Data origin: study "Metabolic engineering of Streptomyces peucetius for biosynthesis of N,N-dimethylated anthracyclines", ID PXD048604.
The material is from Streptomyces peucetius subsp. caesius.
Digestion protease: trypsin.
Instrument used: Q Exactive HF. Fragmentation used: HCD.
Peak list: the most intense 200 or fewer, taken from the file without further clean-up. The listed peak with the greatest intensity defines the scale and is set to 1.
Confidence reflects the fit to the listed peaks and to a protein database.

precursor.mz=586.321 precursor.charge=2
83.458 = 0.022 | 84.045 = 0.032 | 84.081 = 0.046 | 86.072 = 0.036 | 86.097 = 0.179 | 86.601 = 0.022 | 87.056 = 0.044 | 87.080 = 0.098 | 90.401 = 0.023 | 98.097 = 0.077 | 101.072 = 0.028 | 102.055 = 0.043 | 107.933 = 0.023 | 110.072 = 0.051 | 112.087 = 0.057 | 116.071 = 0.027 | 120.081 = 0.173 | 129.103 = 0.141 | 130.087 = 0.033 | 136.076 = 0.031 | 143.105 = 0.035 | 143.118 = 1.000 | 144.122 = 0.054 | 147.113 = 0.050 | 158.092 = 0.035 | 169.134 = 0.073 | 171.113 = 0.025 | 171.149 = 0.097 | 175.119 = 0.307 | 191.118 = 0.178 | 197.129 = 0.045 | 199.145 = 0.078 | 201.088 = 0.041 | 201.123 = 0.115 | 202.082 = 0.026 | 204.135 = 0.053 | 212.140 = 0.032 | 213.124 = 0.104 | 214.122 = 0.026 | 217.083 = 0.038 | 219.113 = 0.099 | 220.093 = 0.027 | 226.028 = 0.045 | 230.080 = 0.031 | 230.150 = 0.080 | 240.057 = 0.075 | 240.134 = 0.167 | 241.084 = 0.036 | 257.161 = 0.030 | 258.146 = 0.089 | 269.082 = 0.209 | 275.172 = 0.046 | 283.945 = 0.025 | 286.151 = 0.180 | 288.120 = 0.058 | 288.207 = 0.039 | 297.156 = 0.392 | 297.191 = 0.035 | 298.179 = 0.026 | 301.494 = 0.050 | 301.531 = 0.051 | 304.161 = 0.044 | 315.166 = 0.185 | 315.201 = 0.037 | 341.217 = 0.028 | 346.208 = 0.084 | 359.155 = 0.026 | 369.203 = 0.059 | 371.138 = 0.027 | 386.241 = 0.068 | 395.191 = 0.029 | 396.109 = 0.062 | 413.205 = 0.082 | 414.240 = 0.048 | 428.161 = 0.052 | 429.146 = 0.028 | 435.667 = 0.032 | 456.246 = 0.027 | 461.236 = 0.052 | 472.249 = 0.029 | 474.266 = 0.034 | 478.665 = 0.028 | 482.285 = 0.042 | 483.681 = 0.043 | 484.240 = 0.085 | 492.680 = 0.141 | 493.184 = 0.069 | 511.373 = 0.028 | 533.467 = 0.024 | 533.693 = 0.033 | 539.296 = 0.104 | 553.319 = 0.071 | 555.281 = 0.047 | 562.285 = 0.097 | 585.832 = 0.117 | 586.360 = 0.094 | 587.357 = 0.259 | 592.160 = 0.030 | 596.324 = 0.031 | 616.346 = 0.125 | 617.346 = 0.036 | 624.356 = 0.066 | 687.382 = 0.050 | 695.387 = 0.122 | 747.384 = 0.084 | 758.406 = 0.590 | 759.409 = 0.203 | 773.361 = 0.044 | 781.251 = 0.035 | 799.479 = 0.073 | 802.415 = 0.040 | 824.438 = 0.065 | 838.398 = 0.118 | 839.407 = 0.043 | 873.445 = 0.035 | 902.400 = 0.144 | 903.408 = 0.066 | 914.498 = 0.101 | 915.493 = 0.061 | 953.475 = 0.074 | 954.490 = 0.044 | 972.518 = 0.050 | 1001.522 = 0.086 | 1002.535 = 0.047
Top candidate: (+57.02)-ISGVPVTDAAGK (0.90)
Modified residues: carbamidomethylation on the N-terminus
Elemental formula: C50H86N14O18
Monoisotopic mass: 1170.6245 Da
Share of listed intensity explained: 42%
Bond coverage: 10 of 11
Taxon: Streptomyces peucetius
Annotation: y1 147.113; y2 204.135; y3 275.172; y4 346.208; y5 461.236; y6 562.285; y8 758.406; y10 914.498; y11 1001.522; b1 171.113; b2 258.146; b3 315.166; b4 414.240; y1-H2O 129.103; y1-NH3 130.087; y3-H2O 257.161; b2-H2O 240.134; b3-H2O 297.156; a1 143.118; a2 230.150; a4 386.241; int(TDA) 288.120; int(PVT) 298.179; int(TDAA) 359.155; int(PVTD) 413.205; int(PVTDA) 484.240; int(PVTDAA) 555.281; K-NH3 immonium 84.081; L/I immonium 86.097; a1 isotope 144.122; y8 isotope 759.409